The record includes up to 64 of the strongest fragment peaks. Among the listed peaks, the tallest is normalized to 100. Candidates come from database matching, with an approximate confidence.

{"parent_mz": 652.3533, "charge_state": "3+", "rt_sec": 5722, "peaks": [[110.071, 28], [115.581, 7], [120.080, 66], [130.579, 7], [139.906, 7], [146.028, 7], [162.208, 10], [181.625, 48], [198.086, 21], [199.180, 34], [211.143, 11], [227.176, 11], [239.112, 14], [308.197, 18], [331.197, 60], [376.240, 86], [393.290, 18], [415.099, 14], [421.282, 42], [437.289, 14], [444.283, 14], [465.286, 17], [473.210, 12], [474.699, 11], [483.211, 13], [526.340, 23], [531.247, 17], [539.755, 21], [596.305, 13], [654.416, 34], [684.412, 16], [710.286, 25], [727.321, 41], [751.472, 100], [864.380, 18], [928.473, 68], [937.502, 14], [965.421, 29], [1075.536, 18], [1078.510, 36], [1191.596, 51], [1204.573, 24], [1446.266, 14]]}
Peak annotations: 331.197 y3; 444.283 y4; 654.416 y6; 751.472 y7; 376.240 y7++; 526.340 b5; 684.412 b7; 928.473 b9; 1075.536 b10; 1204.573 b11; 199.180 int(LL-CO); 211.143 int(PL); 227.176 int(LL); 308.197 int(PPL); 421.282 int(PPLI); 120.080 Imm-F
Possible sequences: {"KGNLLSAEDFEPPLIPSK": "very likely, 90%"}
Modified residues: none
Elemental formula: C89H143N21O28
Calculated monoisotopic mass: 1954.0411 Da
Matched intensity: 54%
Backbone bonds with an ion: 8 of 17
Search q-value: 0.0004
Residues whose order the peaks leave open: K1-L5, S6-A7, E8-D9, P13-L14, P16-K18

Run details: The sample originates from Arabidopsis thaliana. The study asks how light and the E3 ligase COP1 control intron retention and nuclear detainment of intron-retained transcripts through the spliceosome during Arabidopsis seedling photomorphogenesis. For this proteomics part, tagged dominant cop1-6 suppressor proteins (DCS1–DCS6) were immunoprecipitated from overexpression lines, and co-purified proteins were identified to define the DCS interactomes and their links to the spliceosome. Protease for the digest: trypsin. The measurements used Orbitrap Fusion as the mass spectrometer and HCD for fragmentation.